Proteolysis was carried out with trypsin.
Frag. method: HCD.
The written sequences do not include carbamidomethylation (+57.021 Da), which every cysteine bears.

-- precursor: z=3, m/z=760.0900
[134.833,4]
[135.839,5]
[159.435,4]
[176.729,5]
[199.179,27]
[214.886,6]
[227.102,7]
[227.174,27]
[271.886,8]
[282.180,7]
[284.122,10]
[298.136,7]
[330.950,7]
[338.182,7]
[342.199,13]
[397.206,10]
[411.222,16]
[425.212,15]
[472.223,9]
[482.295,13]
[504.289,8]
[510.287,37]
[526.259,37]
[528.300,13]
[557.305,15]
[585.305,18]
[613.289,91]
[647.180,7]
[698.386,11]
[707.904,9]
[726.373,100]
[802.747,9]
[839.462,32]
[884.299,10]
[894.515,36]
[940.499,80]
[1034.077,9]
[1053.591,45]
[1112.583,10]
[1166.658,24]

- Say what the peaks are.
  y2+ +YR = 338.182, y3+ +S = 425.212, y4+ +T = 526.259, y5+ +S = 613.289, y6+ +L = 726.373, y7+ +L = 839.462, y8+ +T = 940.499, y9+ +L = 1053.591, y10+ +L = 1166.658, b2+ +LI = 227.174, b3+ +D = 342.199, b5+ +SV = 528.300, b10+ = 1112.583, b4-H2O+ = 411.222, b5-H2O+ = 510.287, a2+ = 199.179, internal PLM[+15.9949]N = 472.223, internal PLM[+15.9949]NL = 585.305, internal PLM[+15.9949]NLL = 698.386

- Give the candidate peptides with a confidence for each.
  LIDSVPLM[+15.9949]NLLLTLLSTSYR, probability 0.99

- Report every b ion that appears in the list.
  b2, b3, b5 and b10.